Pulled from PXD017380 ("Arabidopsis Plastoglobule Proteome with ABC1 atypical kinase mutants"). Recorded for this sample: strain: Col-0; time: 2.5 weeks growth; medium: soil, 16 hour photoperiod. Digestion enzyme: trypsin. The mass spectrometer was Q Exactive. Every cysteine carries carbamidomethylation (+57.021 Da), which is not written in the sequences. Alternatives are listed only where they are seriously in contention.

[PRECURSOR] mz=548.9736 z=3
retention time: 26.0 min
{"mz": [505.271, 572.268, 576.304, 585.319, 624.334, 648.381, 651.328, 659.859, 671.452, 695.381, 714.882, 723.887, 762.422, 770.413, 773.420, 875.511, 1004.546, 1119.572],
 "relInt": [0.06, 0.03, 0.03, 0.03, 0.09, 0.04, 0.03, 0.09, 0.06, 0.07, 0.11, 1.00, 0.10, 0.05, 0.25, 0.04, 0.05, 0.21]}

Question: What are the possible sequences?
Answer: VVGAAKDEINEKLMK
Match probability: 0.99

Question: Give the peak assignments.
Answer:
624.334: y10^2
648.381: y5
659.859: y11^2
695.381: y12^2
714.882: y13-H2O^2
723.887: y13^2
762.422: y6
770.413: b8
773.420: y14^2
875.511: y7
1004.546: y8
1119.572: y9

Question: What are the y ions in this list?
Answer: y5, y6, y7, y8, y9, y10, y11, y12, y13 and y14.

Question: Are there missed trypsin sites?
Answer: 2 skipped, after K6 and K12.

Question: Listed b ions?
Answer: b8.

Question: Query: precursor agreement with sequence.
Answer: Error in ppm: +4.4 (calculated m/z 548.9712).